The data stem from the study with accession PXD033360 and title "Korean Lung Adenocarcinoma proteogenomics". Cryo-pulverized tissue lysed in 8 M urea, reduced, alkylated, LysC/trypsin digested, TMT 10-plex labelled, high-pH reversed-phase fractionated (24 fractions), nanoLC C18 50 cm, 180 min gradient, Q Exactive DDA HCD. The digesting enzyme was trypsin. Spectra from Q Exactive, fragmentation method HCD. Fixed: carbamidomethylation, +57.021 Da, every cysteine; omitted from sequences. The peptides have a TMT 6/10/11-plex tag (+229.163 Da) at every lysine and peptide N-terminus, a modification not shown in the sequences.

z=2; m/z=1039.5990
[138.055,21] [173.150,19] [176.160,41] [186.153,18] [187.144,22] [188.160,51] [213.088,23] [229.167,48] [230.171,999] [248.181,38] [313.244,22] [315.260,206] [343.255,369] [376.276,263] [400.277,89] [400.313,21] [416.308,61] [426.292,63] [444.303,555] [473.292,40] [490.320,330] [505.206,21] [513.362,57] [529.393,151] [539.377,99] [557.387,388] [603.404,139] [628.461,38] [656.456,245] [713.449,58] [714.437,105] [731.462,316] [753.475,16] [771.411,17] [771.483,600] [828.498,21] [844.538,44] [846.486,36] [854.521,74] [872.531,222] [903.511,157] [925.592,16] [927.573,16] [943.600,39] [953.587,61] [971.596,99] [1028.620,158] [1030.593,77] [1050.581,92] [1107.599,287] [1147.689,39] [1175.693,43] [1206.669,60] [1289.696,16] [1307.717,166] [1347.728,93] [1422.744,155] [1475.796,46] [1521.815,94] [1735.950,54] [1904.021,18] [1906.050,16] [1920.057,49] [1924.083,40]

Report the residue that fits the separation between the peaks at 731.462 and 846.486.
That is a gap of 115.024, so it matches aspartate (D) (residue mass 115.027).

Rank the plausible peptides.
LTIVDTVGFGDQINK
Certainty: 0.99
Other possibilities: none in contention

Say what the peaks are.
230.171 → whole tag
315.260 → a1
343.255 → b1
376.276 → y1
416.308 → a2
426.292 → b2-H2O
444.303 → b2
473.292 → y2-NH3
490.320 → y2
529.393 → a3
539.377 → b3-H2O
557.387 → b3
603.404 → y3
628.461 → a4
656.456 → b4
713.449 → y4-H2O
714.437 → y4-NH3
731.462 → y4
753.475 → b5-H2O
771.483 → b5
844.538 → a6
846.486 → y5
854.521 → b6-H2O
872.531 → b6
903.511 → y6
943.600 → a7
953.587 → b7-H2O
971.596 → b7
1028.620 → b8
1030.593 → p-H2O++
1050.581 → y7
1107.599 → y8
1147.689 → a9
1175.693 → b9
1206.669 → y9
1289.696 → y10-H2O
1307.717 → y10
1347.728 → b11
1422.744 → y11
1475.796 → b12
1521.815 → y12
1735.950 → y14